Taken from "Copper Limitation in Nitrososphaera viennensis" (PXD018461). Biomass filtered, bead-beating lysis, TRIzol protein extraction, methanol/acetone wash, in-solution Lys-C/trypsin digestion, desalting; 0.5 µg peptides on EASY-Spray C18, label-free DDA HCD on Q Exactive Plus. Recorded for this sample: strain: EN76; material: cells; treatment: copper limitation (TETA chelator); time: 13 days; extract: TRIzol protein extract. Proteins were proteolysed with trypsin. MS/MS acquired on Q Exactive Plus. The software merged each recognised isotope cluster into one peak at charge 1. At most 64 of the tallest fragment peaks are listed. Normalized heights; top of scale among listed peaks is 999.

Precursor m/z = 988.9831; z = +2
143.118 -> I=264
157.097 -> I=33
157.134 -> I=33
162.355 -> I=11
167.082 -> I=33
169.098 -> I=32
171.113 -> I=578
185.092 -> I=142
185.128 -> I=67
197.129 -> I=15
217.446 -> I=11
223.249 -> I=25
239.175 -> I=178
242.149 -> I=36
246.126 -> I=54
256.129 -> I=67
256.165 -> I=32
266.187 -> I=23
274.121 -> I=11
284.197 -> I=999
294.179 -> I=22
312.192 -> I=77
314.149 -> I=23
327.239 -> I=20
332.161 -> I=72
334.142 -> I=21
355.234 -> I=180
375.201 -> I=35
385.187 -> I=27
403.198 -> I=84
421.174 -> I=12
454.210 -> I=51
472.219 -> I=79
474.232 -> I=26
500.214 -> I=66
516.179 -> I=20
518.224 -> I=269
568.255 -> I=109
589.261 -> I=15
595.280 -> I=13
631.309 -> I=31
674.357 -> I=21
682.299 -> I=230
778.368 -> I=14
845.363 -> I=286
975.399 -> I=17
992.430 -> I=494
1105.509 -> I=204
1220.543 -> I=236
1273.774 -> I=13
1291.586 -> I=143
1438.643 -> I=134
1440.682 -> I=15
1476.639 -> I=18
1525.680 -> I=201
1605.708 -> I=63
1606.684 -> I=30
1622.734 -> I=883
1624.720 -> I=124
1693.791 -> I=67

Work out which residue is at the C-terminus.
K = lysine.

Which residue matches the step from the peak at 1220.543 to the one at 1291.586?
A difference of 71.043 is observed; it matches alanine (A), residue mass 71.037.

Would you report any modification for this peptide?
Yes. On the peptide: carbamidomethylation on C15.

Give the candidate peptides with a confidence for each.
* AVIAPSFADIFYNNC[Carbamidomethyl]FK (99%)

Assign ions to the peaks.
294.179 is y2, 454.210 is y3, 568.255 is y4, 682.299 is y5, 845.363 is y6, 992.430 is y7, 1105.509 is y8, 1220.543 is y9, 1291.586 is y10, 1438.643 is y11, 1525.680 is y12, 1622.734 is y13, 171.113 is b2, 284.197 is b3, 355.234 is b4, 975.399 is y7-NH3, 1605.708 is y13-NH3, 266.187 is b3-H2O, 143.118 is a2, 327.239 is a4, 157.097 is int(PS-CO), 157.134 is int(IA-CO), 167.082 is int(PS-H2O), 169.098 is int(AP), 185.092 is int(PS), 185.128 is int(IA), 256.129 is int(APS), 314.149 is int(PSF-H2O), 332.161 is int(PSF), 334.142 is int(FAD), 403.198 is int(APSF), 421.174 is int(SFAD), 518.224 is int(PSFAD), 631.309 is int(PSFADI)

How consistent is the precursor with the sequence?
The error is +0.7 ppm relative to the theoretical m/z of 988.9824.